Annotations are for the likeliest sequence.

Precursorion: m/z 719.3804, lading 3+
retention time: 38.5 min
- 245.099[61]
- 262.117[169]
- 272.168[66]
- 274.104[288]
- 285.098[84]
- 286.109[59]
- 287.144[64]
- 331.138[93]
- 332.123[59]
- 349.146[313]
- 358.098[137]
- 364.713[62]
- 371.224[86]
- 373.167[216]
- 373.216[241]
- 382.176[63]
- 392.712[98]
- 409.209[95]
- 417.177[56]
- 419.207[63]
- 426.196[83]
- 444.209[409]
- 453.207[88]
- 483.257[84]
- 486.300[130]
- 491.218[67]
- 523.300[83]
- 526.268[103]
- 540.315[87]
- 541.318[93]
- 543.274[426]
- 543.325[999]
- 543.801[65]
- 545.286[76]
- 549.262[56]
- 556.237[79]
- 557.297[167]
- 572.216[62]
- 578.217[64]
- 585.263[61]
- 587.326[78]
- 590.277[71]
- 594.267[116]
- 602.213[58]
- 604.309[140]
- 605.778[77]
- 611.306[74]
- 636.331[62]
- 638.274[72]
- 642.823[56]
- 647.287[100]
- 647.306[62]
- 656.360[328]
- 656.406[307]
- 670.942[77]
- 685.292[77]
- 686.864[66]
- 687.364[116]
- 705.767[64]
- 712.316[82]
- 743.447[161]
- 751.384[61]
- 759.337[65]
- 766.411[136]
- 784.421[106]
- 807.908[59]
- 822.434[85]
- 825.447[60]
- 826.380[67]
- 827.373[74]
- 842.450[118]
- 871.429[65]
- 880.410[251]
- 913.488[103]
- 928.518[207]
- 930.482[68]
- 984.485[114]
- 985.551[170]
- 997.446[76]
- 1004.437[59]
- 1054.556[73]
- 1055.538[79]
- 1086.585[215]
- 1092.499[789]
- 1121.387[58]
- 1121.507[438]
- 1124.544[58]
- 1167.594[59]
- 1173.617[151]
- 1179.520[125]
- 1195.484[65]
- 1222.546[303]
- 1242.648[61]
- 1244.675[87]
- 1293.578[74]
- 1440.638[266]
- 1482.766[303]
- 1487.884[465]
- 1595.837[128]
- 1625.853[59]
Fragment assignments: y5 = 543.33, b6 = 543.27, b5 = 444.21, b7 = 656.36, y6 = 656.41, y15-H2O = 1482.77, b3 = 274.10, y3 = 373.22, b4 = 373.17, y11 = 1086.59, y9 = 928.52, y10 = 985.55, y7 = 743.45, y12 = 1173.62, b8-H2O = 766.41, y4 = 486.30, y16-H2O = 1595.84, b8 = 784.42, y13 = 1244.68, b5-H2O = 426.20, y12²⁺ = 587.33, y2 = 272.17, y14²⁺ = 686.86, y11²⁺ = 543.80
Top candidate: SADVAVLQQASTGGQSLGLTPR
Conf.: 99%
Other candidates: none
Modifications: none
Calculated monoisotopic mass: 2155.1233 Da
Cleavages seen: 17 of 21
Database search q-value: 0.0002
Source protein: Uncharacterized protein (CCNA_00519, A0A0H3C615)
Protein positions: 210-231
Taxon: Caulobacter vibrioides
Measured neutral mass: 2155.119 Da
Stretches of unproven order: S1-D3, G14-Q15, P21-R22

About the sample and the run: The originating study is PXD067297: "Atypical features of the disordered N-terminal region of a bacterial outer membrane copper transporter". The sample was prepared from Caulobacter vibrioides NA1000. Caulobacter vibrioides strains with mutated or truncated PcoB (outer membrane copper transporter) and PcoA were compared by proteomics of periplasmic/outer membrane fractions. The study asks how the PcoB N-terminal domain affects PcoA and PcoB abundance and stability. Digestion enzyme: trypsin. Data were collected on timsTOF Pro.